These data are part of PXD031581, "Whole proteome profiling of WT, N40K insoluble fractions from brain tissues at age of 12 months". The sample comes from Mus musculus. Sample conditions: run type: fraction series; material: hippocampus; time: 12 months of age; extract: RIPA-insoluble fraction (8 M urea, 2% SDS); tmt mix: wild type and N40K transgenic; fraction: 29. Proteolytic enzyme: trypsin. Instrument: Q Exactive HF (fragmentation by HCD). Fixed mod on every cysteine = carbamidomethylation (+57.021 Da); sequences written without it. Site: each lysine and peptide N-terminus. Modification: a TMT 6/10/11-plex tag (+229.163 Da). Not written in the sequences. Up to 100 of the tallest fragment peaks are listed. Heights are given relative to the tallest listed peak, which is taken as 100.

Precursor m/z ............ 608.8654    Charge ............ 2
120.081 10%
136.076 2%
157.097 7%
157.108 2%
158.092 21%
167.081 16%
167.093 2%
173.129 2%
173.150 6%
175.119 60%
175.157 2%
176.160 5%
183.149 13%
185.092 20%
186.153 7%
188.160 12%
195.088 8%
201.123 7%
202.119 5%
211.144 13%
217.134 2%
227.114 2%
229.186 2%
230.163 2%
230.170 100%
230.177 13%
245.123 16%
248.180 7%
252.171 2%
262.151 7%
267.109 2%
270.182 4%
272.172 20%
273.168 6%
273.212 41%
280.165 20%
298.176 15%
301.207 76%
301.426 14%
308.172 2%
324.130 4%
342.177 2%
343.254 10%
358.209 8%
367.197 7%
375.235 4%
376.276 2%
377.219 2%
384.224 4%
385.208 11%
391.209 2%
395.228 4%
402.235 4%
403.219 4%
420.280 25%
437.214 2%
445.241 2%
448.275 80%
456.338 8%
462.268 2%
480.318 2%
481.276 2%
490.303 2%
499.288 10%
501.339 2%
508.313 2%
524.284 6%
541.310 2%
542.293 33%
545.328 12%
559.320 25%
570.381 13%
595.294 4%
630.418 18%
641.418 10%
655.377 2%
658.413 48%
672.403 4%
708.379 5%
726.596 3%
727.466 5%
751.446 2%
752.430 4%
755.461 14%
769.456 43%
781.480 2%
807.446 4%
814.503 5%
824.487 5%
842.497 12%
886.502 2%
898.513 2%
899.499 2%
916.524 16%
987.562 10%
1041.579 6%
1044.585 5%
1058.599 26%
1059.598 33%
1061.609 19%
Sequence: AFPLPSLSR (99%)
Modified residues: only the fixed ones | Calculated monoisotopic mass: 1215.7178 Da | Error: -1.3 ppm | Matched intensity: 71% | Cleavages seen: 8 of 8 | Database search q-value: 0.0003 | Protein: YjeF N-terminal domain-containing protein 3 (Yjefn3, F6W8I0) | Species: Mus musculus | Observed mass: 1215.716 Da | Order not fixed by the main ion series: none
Interpreted peaks: cleaved tag 230.170 | b2 448.275 | b1 301.207 | y1 175.119 | b4 658.413 | y7 769.456 | a1 273.212 | y5-NH3 542.293 | a2 420.280 | y5 559.320 | y1-NH3 158.092 | internal PS 185.092 | y5++ 280.165 | a4 630.418 | internal PS-H2O 167.081 | y8 916.524 | y2-NH3 245.123 | internal LPS 298.176 | b5 755.461 | internal PL-CO 183.149 | internal PL 211.144 | b3 545.328 | b6 842.497 | internal PSLS 385.208 | Imm-F 120.081 | y3-NH3 358.209 | internal PS-CO 157.097 | internal SL 201.123 | y2 262.151 | a6 814.503 | b6-H2O 824.487 | a5 727.466 | y6 672.403 | y3 375.235 | y7-NH3 752.430 | internal PLPS 395.228 | y4 462.268 | internal PLPSL 508.313 | y4-NH3 445.241 | y8-NH3 899.499 | y6-NH3 655.377 | y7-H2O 751.446 | y8-H2O 898.513 | internal SL-CO 173.129 | y5-H2O 541.310 | y1-H2O 157.108
Likely co-fragmented peptide: LINANMMVLGHEPR (3+), giving y2 272.172 | b2 456.338 | b3 570.381 | y5 595.294 | b4 641.418 | y6 708.379 | y7 807.446 | b6 886.502